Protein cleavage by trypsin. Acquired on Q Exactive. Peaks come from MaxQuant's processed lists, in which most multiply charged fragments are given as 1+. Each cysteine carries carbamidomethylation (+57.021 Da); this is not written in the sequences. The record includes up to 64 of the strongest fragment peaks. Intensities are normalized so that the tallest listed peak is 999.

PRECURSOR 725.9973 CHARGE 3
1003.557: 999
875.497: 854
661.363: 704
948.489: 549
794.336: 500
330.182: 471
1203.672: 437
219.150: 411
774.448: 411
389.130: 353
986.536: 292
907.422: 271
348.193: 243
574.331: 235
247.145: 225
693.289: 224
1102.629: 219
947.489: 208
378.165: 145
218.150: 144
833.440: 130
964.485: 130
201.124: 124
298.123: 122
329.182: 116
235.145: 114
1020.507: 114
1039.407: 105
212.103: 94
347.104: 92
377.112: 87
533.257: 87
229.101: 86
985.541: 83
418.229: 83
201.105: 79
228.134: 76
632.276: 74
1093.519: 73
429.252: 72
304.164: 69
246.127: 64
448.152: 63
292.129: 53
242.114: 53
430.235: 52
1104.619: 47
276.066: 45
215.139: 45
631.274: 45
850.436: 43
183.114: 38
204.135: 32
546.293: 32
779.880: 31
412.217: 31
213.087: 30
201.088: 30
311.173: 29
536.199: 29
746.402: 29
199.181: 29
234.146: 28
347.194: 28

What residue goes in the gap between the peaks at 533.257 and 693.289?
The difference is 160.032, which corresponds to cysteine (C) with carbamidomethylation, residue mass 160.031.

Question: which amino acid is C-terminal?
Lysine, i.e. K.

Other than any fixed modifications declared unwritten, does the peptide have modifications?
None.

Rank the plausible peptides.
1) VYDYQEDGSVLLTCDAEAK	0.99

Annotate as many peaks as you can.
y4-NH3++: 201.105
y2-NH3+: 201.124
y2+: 218.150
a2+: 235.145
y3-H2O+: 329.182
y3+: 347.194
b3+: 378.165
y4+: 418.229
y5+: 533.257
y6+: 693.289
y7+: 794.336
y8+: 907.422
y9+: 1020.507
b9-H2O+: 1039.407

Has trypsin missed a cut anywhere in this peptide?
Missed cleavages: none.

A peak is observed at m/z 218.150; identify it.
m/z 218.150 is y2+: the last 2 residues (AK), charge 1+.

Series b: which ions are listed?
b3.